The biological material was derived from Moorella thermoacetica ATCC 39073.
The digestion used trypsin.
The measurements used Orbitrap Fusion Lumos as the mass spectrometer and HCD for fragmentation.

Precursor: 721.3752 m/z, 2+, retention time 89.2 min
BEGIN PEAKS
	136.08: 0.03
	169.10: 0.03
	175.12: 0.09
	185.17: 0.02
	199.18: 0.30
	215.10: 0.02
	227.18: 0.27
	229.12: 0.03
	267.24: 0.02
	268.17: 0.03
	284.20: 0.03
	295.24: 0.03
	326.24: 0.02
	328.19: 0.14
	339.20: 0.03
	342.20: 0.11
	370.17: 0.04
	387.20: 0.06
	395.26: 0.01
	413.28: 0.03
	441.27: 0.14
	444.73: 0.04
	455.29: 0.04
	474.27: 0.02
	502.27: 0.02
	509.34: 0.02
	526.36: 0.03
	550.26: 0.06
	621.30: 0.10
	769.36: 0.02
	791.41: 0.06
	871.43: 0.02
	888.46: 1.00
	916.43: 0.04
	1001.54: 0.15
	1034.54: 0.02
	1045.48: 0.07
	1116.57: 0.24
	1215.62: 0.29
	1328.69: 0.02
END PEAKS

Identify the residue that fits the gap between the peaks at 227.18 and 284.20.
The spacing comes out at 57.02. That corresponds to glycine (G), residue mass 57.02.

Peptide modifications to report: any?
No modifications to list.

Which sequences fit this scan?
  IIGIEFNYYGPR, very high, 99%

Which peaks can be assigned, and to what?
  136.08 immonium Y
  175.12 y1
  199.18 a2
  227.18 b2
  284.20 b3
  769.36 y6
  916.43 y7
  1045.48 y8

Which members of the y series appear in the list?
y1, y6, y7 and y8.

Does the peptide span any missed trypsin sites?
No missed cleavages.

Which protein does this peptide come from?
Uncharacterized protein (Moth_1668, Q2RHW9), residues 118 to 129.